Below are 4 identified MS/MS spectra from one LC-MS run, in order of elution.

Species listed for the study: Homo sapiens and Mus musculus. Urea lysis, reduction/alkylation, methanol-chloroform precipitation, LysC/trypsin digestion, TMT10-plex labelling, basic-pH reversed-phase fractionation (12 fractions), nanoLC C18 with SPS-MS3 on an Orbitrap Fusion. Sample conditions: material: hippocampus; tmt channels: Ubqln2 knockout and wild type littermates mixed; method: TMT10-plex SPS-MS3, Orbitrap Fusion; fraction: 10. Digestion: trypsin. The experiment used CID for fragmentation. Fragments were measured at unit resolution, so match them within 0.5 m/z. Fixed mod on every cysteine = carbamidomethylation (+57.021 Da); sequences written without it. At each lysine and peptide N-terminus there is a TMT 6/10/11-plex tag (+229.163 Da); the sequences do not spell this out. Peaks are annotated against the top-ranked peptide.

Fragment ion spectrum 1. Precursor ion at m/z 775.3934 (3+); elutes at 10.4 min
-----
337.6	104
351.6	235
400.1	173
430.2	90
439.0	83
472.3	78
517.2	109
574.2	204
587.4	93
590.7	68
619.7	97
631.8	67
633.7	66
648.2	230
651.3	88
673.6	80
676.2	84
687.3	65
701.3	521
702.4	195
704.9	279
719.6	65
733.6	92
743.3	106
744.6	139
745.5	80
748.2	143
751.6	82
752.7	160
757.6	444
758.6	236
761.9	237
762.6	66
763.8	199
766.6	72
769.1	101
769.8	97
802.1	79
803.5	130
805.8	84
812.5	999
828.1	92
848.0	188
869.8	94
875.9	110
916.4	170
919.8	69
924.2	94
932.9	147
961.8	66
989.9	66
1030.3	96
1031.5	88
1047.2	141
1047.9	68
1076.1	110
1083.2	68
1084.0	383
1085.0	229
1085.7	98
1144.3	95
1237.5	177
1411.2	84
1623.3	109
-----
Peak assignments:
517.2  y7
574.2  y8
802.1  y12
430.2  y13++
916.4  y14
1030.3  y16
1144.3  y18
763.8  y24++
812.5  y25++
869.8  y26++
587.4  b1
701.3  b2
400.1  b3++
590.7  b9++
1237.5  b10
619.7  b10++
648.2  b11++
676.2  b12++
704.9  b13++
733.6  b14++
761.9  b15++
875.9  b19++
932.9  b21++
961.8  b22++
989.9  b23++
1047.2  b25++
702.4  b2 isotope
Peptide: KNPPGGGGGGGGGGGGGGGGGGGGGGR
Assignment confidence: firm
Close rivals: none
PTMs: only the fixed ones
Mass error: +2.2 ppm
Bond coverage: 16 of 26
Source protein: Erythrocyte membrane protein band 4.1 like 1 (Epb41l1, E9PV14)
Organism: Mus musculus
Measured neutral mass: 2323.158 Da

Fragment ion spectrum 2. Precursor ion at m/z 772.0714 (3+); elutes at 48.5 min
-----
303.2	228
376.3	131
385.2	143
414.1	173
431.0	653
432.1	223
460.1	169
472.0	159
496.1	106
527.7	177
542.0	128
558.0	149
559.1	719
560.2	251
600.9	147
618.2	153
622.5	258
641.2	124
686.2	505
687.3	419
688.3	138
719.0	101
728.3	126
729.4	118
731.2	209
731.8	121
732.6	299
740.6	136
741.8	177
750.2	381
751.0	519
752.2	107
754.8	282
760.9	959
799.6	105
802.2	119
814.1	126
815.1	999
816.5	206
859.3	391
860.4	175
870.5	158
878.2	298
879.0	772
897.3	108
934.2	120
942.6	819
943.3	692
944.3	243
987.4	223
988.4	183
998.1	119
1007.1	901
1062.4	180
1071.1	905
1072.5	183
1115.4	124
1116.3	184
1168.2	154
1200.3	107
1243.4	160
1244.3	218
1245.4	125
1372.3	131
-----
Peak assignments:
303.2  y2
431.0  y3
559.1  y4
815.1  y6
943.3  y7
472.0  y7++
728.3  y11++
460.1  b2
618.2  b4
731.2  b5
859.3  b6
987.4  b7
1115.4  b8
558.0  b8++
1243.4  b9
622.5  b9++
686.2  b10++
750.2  b11++
878.2  b13++
942.6  b14++
542.0  y4-NH3
560.2  y4 isotope
860.4  b6 isotope
944.3  y7 isotope
Peptide: MVSALQQQQQQQQQQQR
Assignment confidence: firm
Close rivals: none
PTMs: only the fixed ones
Mass error: +4.9 ppm
Bond coverage: 12 of 16
Source protein: Trinucleotide repeat-containing gene 6B protein (Tnrc6b, Q8BKI2)
Organism: Mus musculus
Measured neutral mass: 2313.192 Da

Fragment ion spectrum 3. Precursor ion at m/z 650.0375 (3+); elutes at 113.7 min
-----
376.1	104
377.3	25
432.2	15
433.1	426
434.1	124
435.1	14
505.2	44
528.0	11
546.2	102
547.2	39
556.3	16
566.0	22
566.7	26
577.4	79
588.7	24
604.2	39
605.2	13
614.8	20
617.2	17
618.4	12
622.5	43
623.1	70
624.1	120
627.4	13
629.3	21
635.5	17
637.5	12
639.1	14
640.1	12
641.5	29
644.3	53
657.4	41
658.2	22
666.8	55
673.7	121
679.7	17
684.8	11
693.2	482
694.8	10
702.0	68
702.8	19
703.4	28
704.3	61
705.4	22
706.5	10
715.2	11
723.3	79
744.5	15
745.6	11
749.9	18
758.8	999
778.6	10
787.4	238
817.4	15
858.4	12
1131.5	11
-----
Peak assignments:
376.1  y1
433.1  y2
704.3  y5
702.0  b11++
758.8  b12++
787.4  b13++
657.4  b10-H2O++
693.2  b11-H2O++
546.2  y3 or y8++
377.3  y1 isotope
434.1  y2 isotope
705.4  y5 isotope
Peptide: NVIATENCISAIGK
Assignment confidence: firm
Close rivals: none
PTMs: only the fixed ones
Mass error: +2.1 ppm
Bond coverage: 4 of 13
Measured neutral mass: 1947.091 Da

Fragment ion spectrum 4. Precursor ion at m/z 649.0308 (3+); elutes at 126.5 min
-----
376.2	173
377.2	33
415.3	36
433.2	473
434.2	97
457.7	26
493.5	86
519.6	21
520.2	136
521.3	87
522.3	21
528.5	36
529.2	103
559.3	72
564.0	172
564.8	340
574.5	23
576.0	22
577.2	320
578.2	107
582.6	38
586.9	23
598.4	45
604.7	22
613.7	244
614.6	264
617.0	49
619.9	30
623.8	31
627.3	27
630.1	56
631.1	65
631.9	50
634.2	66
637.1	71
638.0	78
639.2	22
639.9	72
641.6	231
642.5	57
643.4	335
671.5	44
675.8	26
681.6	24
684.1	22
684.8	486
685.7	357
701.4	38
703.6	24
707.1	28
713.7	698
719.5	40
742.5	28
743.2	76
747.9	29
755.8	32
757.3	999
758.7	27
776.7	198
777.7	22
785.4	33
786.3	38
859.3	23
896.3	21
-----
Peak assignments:
376.2  y1
433.2  y2
520.2  y3
577.2  y4
493.5  b9++
529.2  b10++
564.8  b11++
613.7  b12++
684.8  b14++
713.7  b15++
757.3  b16++
701.4  y6-H2O
377.2  y1 isotope
434.2  y2 isotope
578.2  y4 isotope
Peptide: AAEAAEAAAAAVAAGSGK
Assignment confidence: good
Close rivals: none
PTMs: only the fixed ones
Mass error: +1.2 ppm
Bond coverage: 8 of 17
Source protein: Zinc finger TRAF-type-containing protein 1 (Zftraf1, P0DW87)
Organism: Mus musculus
Measured neutral mass: 1944.071 Da